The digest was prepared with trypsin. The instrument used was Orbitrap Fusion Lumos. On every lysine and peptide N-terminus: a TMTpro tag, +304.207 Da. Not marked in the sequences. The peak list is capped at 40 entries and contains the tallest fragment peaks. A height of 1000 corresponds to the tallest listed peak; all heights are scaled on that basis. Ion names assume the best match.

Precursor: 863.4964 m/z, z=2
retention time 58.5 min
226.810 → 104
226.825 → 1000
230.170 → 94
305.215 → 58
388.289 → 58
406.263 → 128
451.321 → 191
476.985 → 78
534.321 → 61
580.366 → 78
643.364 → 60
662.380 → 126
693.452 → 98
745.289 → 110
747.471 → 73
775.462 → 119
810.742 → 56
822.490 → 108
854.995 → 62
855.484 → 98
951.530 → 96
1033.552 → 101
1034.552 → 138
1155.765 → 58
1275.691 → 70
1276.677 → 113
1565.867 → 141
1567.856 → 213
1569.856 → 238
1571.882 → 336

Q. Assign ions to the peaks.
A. y1 +K (451.321), y2 +Q[Deamidated] (580.366), y3 +L (693.452), y4 +E (822.490), y5 +E (951.530), b1 +T (406.263), b2 +Q (534.321), b3 +Q (662.380), b4 +I (775.462), b6 +EE (1033.552), b8 +LQ[Deamidated] (1275.691), a4 (747.471), parent-NH3(2+) (854.995), tag ion (305.215)

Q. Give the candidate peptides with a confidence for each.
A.
1. TQQIEELQ[Deamidated]K: 0.99

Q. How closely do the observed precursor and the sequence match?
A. theoretical_mz=863.4976; error=-1.3 ppm.